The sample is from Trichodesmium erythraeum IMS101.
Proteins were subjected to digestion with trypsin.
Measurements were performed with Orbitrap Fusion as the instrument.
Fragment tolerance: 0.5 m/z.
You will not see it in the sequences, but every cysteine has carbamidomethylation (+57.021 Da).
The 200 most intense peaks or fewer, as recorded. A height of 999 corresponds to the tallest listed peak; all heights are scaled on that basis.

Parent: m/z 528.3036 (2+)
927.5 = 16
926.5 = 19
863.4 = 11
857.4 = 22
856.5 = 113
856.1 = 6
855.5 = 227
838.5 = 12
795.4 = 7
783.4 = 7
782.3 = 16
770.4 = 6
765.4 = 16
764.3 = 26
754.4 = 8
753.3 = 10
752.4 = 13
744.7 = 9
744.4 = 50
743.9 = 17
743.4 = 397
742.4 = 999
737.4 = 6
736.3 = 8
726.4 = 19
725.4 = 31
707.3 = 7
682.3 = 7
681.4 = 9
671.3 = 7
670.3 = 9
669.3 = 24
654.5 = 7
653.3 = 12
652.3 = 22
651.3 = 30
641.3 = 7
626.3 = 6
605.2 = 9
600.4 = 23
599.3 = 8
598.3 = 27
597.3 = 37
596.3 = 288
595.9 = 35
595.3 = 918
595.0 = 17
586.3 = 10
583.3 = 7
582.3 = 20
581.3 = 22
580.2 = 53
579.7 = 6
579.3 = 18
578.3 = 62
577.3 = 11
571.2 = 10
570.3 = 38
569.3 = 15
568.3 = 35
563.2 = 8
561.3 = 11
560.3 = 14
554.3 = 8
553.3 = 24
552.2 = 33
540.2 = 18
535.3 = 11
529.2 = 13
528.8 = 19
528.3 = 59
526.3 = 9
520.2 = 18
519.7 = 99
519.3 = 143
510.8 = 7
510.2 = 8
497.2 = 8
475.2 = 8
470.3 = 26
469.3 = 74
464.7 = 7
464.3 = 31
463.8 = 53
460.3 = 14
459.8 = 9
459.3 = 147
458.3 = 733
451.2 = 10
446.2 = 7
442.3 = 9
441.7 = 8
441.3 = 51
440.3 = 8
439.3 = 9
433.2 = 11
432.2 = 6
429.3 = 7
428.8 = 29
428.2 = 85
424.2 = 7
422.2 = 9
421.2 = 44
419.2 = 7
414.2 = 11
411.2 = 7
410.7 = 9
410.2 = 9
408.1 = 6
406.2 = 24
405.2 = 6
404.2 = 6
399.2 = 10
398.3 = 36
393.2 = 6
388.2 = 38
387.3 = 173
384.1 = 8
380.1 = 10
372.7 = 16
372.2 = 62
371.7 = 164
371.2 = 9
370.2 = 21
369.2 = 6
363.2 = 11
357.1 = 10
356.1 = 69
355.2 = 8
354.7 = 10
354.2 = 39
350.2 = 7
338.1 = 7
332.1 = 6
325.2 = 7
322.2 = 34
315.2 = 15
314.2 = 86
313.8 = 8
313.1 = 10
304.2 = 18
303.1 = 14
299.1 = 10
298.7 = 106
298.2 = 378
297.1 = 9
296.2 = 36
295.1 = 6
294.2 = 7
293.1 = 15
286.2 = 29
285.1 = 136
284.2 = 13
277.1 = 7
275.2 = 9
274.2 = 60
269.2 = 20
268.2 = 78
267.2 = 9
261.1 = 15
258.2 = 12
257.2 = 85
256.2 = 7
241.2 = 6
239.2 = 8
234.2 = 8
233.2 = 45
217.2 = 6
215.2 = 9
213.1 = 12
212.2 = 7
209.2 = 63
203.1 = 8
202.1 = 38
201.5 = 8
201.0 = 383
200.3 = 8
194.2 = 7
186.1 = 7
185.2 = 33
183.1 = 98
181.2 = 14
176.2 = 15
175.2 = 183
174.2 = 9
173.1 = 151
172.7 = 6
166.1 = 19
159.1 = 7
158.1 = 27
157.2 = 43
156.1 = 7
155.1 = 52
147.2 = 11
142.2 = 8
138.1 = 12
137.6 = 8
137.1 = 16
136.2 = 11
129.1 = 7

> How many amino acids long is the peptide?
It contains 9 residues.

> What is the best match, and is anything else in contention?
EAIFHALVR (0.99)

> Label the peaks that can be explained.
742.4 is y6, 595.3 is y5, 458.3 is y4, 743.4 is y6+i, 201.0 is b2, 298.2 is y5(2+), 855.5 is y7, 175.2 is y1, 387.3 is y3, 371.7 is y6(2+), 173.1 is a2, 459.3 is y4+i, 519.3 is prec-H2O(2+), 183.1 is b2-H2O, 314.2 is b3, 257.2 is y2-NH3, 428.2 is y7(2+), 578.3 is y5-NH3, 274.2 is y2, 580.2 is b5-H2O, 463.8 is y8(2+), 157.2 is y1-H2O, 388.2 is y3+i, 570.3 is a5, 296.2 is b3-H2O, 725.4 is y6-NH3, 651.3 is b6-H2O, 764.3 is b7-H2O, 669.3 is b6, 581.3 is b5-H2O+i, 370.2 is y3-NH3, 726.4 is y6-NH3+i, 579.3 is y5-NH3+i, 765.4 is b7-H2O+i, 670.3 is b6+i

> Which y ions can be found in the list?
y1, y2, y3, y4, y5, y6, y7 and y8.